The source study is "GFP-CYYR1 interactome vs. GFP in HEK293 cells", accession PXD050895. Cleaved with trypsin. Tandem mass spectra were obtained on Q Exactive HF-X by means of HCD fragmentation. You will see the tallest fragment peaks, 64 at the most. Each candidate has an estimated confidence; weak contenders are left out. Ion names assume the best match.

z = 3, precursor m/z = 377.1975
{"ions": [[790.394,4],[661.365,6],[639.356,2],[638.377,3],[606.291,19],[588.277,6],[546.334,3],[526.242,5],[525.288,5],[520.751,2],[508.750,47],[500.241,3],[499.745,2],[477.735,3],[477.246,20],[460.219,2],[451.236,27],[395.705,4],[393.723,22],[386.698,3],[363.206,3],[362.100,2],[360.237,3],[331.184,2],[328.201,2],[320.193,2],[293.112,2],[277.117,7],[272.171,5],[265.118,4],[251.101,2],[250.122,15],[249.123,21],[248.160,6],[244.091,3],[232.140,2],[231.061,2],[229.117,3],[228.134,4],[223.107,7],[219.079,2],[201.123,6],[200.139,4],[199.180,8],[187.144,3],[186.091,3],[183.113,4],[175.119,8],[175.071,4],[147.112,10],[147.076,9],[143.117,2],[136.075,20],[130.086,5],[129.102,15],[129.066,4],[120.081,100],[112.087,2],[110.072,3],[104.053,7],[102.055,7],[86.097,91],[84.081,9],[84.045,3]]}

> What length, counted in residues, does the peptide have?
It contains 9 residues.

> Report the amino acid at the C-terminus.
Residue: arginine (R).

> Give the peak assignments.
175.119: y1, 272.171: y2, 328.201: y5²⁺, 393.723: y6²⁺, 451.236: y7²⁺, 508.750: y8²⁺, 229.117: b2, 525.288: y4-NH3, 638.377: y5-NH3, 499.745: y8-H2O²⁺, 500.241: y8-NH3²⁺, 201.123: a2, 362.100: internal DDM, 86.097: Imm-L/I, 104.053: Imm-M, 112.087: Imm-R-NH3

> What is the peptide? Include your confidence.
LDDMINRPR (prob. 0.99)

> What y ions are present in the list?
y1, y2, y5, y6, y7 and y8.

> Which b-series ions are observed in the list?
b2.

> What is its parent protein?
Ubiquitin carboxyl-terminal hydrolase 9X (USP9X, Q93008), residues 75 to 83; number of other genes with the same peptide: 1.

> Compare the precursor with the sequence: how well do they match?
Error -0.3 ppm vs. calculated m/z 377.1976.